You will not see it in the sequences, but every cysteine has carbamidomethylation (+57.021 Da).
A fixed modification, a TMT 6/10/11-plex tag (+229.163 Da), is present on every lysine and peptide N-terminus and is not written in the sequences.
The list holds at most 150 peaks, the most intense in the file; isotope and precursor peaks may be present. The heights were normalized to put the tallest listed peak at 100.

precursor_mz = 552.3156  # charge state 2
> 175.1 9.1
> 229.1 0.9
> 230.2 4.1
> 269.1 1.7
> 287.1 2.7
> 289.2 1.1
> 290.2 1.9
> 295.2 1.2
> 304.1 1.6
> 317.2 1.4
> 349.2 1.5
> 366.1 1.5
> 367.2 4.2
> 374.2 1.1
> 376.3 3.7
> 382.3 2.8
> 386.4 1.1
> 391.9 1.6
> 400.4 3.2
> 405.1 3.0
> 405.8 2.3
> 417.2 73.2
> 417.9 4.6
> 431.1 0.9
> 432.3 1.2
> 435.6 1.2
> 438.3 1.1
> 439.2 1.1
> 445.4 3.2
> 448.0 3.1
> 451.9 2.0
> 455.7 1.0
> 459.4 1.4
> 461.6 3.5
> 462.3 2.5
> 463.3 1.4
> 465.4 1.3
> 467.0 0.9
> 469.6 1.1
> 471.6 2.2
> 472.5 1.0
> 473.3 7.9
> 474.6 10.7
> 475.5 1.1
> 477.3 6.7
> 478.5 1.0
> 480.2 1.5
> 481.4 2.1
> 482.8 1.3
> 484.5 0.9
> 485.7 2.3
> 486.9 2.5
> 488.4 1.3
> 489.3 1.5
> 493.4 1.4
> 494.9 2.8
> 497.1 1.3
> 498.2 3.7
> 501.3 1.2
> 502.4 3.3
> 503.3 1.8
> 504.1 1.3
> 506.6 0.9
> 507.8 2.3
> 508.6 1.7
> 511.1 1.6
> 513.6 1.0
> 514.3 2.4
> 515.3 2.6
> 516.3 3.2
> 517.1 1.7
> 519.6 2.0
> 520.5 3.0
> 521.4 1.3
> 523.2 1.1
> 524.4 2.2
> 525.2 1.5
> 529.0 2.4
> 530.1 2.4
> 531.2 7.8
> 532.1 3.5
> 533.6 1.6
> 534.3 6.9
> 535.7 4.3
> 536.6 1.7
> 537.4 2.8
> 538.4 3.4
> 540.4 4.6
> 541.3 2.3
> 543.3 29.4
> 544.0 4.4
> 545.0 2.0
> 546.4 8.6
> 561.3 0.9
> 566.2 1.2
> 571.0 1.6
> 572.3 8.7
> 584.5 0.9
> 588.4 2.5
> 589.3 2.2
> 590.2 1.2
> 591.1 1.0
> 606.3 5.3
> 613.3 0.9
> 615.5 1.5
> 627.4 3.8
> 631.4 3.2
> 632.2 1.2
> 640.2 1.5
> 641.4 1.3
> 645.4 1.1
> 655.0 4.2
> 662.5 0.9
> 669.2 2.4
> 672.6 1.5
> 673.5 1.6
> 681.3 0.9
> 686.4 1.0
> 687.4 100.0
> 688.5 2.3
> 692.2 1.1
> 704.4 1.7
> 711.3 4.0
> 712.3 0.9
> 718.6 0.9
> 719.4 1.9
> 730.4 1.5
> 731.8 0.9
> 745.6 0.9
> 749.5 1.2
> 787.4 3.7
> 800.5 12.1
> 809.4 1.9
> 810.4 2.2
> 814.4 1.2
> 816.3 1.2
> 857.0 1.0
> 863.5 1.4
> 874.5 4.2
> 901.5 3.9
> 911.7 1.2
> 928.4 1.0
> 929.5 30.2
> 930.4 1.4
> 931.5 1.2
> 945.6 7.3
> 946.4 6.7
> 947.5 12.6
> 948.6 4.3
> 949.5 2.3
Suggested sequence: SGVVDLER
Conf.: 99%
Modified residues: only the fixed ones
Chemical formula: C44[13C]4H83N12[15N]O16
Calculated mass: 1102.6185 Da
Mass error: -1.7 ppm
Observed mass: 1102.617 Da
Fragment assignments:
b5: 687.4
y3: 417.2
b7: 929.5
prec-H2O(2+): 543.3
b6: 800.5
y1: 175.1
b4: 572.3
b3: 473.3
a7: 901.5
y7: 787.4
y5: 631.4
a3: 445.4
y4-NH3: 515.3
y4-H2O: 514.3
b5 iso1: 688.5
b7 iso1: 930.4
y5 iso1: 632.2

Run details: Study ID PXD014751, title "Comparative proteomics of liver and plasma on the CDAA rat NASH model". This sample is of Rattus norvegicus origin. The sample: strain: Han Wistar (RjHan:WI); time: 12 weeks on diet; diet: CDAA and CSAA animals mixed in one TMT plex. The protease here was trypsin. The fragmentation method was CID, and the measurements were made on Orbitrap Fusion Lumos. Fragment m/z values are accurate only to about 0.5.